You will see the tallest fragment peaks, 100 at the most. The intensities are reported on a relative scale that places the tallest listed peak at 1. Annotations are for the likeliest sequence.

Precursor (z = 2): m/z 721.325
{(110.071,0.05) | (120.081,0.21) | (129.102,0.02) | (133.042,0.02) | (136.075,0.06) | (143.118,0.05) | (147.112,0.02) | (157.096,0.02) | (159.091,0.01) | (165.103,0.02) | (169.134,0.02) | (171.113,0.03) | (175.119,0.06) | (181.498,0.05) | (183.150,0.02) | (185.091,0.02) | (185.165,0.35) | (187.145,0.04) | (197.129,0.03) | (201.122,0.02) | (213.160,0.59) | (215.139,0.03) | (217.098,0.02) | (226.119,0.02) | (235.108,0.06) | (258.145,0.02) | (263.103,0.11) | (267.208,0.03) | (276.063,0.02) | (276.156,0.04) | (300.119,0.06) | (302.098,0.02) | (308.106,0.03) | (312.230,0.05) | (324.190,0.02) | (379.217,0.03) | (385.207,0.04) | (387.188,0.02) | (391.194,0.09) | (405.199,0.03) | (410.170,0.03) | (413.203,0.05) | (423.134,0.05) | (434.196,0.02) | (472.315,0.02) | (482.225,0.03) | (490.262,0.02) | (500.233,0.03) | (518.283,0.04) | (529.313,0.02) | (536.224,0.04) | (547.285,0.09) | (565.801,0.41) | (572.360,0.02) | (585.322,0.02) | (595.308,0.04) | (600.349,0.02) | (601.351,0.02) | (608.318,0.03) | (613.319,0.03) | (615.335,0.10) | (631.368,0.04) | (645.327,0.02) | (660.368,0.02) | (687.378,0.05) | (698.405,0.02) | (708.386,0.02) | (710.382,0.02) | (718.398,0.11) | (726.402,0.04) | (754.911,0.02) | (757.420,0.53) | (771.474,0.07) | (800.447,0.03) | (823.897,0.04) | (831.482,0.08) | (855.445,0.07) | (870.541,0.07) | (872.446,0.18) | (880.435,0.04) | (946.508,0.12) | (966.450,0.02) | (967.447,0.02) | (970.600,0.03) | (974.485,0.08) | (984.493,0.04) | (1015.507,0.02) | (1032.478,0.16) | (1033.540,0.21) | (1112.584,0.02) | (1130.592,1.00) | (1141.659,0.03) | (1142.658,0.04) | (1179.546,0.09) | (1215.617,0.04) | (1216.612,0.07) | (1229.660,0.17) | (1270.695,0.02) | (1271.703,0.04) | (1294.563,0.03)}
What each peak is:
120.081: imm F
133.042: imm C(cam)
175.119: y1+
235.108: a2+
263.103: b2+
379.217: y7++
391.194: y3+
410.170: b3+
423.134: int. DFC[+57.0215]
490.262: y4+
547.285: y5+
660.368: y6+
757.420: y7+
872.446: y8+
1032.478: y9+
1179.546: y10+
1294.563: y11+
Likeliest peptide: FDFC[+57.0215]DPLGVSER
Posterior probability: 99%
Other possibilities: none found
Matched intensity: 24%; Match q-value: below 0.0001; Protein match: Cysteine repeat modular protein A (TGRH88_069420, A0A7J6K144); Position in protein: 640-651; Organism: Toxoplasma gondii; Precursor neutral mass: 1440.635 Da
Looks chimeric with: LVVPSDISLLEEK, charge 2, m/z 721.41; its peaks: y1+ 147.112, b2+ 213.160, y2+ 276.156, b3+ 312.230, y3+ 405.199, y4+ 518.283, y5+ 631.368, y6+ 718.398, y7+ 831.482, y8+ 946.508, y9+ 1033.540, y10+ 1130.592, y11+ 1229.660

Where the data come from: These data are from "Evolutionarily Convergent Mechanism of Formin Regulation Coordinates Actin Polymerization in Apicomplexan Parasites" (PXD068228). The sample was taken from Toxoplasma gondii ME49. Sample details: strain: ME49; extract: in-gel tryptic digest. Protease used: trypsin. Data acquired on Orbitrap Eclipse.